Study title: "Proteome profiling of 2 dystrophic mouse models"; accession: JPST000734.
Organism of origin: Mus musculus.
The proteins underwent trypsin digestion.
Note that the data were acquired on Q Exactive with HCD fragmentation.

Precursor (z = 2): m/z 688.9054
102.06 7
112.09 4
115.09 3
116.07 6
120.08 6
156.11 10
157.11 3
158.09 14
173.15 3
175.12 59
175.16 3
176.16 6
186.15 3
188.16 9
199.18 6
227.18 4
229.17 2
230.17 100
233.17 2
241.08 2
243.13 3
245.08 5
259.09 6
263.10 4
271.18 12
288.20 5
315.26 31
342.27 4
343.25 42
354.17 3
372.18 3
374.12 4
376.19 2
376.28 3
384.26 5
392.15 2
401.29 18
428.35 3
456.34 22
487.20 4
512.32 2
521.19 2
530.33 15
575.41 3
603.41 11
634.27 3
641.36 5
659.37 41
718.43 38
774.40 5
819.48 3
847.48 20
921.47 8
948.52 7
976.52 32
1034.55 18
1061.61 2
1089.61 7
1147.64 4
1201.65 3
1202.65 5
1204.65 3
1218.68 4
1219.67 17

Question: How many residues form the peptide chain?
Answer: Residue count: 9.

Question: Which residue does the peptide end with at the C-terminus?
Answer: The residue is arginine (R).

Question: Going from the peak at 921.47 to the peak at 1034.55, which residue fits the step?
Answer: gap=113.08; residue=leucine or isoleucine (L/I); residue mass=113.08

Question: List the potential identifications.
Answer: (+229.16)-ILFDEELLR
Reliability: 99%
Not ruled out: none close

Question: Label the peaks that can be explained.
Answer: 175.12 = y1 | 288.20 = y2 | 401.29 = y3 | 530.33 = y4 | 659.37 = y5 | 774.40 = y6 | 921.47 = y7 | 1034.55 = y8 | 343.25 = b1 | 456.34 = b2 | 603.41 = b3 | 718.43 = b4 | 847.48 = b5 | 976.52 = b6 | 1089.61 = b7 | 157.11 = y1-H2O | 158.09 = y1-NH3 | 271.18 = y2-NH3 | 384.26 = y3-NH3 | 512.32 = y4-H2O | 641.36 = y5-H2O | 315.26 = a1 | 428.35 = a2 | 575.41 = a3 | 819.48 = a5 | 948.52 = a6 | 1061.61 = a7 | 199.18 = int. LL-CO | 227.18 = int. LL | 241.08 = int. EE-H2O | 243.13 = int. EL | 245.08 = int. DE | 259.09 = int. EE | 263.10 = int. FD | 354.17 = int. EEL-H2O | 372.18 = int. EEL | 374.12 = int. DEE | 376.19 = int. LFD | 392.15 = int. FDE | 487.20 = int. DEEL | 521.19 = int. FDEE | 102.06 = E immonium | 112.09 = R-NH3 immonium | 120.08 = F immonium | 230.17 = cleaved tag

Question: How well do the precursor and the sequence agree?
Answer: +3.5 ppm, based on a calculated m/z of 688.9030.

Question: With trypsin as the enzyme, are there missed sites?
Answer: Zero.

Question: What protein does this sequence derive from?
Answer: Gasdermin-E (Gsdme, Q9Z2D3), residues 317 to 325.